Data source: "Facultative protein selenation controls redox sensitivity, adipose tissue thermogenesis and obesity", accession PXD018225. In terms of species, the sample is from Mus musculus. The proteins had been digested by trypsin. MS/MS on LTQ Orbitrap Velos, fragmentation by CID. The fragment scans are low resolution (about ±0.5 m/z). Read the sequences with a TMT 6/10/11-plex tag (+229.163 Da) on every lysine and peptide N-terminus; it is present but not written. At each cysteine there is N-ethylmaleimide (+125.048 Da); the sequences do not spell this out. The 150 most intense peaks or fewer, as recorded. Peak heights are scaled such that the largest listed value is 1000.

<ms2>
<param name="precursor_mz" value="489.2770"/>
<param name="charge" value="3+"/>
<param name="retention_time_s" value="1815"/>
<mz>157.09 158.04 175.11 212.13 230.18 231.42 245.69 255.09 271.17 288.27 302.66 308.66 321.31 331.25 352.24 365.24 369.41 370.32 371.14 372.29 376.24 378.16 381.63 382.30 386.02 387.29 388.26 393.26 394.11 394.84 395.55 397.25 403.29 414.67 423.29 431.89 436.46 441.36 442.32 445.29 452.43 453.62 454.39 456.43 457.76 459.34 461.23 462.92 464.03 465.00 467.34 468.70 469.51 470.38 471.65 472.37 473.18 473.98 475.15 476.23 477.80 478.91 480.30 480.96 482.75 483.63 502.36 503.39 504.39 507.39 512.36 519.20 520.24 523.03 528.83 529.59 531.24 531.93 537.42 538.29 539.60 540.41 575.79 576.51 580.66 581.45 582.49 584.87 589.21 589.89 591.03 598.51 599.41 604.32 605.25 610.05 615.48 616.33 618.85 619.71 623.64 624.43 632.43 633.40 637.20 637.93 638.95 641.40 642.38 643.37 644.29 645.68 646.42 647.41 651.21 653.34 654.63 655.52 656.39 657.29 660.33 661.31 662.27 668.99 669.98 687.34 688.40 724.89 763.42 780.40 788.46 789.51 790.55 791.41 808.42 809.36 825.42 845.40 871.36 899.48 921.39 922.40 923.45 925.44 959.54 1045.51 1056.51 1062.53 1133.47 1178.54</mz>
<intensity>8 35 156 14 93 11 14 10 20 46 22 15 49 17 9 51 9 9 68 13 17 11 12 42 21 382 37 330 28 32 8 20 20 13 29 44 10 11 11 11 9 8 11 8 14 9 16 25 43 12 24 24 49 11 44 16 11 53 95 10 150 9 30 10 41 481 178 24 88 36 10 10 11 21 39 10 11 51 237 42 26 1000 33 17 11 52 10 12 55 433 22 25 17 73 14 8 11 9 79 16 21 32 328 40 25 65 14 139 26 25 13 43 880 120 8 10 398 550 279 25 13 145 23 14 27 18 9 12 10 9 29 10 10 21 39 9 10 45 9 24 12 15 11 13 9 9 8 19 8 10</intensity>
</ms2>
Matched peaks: y1 (175.11), y2 (288.27), y3 (387.29), y4 (502.36), y7++ (431.89), y9++ (537.42), b1 (393.26), b3 (604.32), b4 (661.31), b5 (808.42), b6++ (482.75), b7++ (540.41), b8++ (589.89), b9++ (646.42), y5-NH3 (641.40), y6-NH3 (788.46), b5-NH3 (791.41), a1 (365.24), p-H2O+++ (483.63), y3 isotope (388.26), b1 isotope (394.11), y4 isotope (503.39), b3 isotope (605.25), y5-NH3 isotope (642.38), b4 isotope (662.27), y6-NH3 isotope (789.51), b5 isotope (809.36)
Possible peptides: {"YPNGFRDVLR": "confident, 99%"}
Chemical formula: C64[13C]4H105N18[15N]O17 | Monoisotopic mass: 1464.8040 Da | Mass error: +3.5 ppm | Matched intensity: 52% | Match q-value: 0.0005 | From protein: Mitochondrial carnitine/acylcarnitine carrier protein (Slc25a20, Q9Z2Z6) | Taxon: Mus musculus | Order taken from the database: P2-N3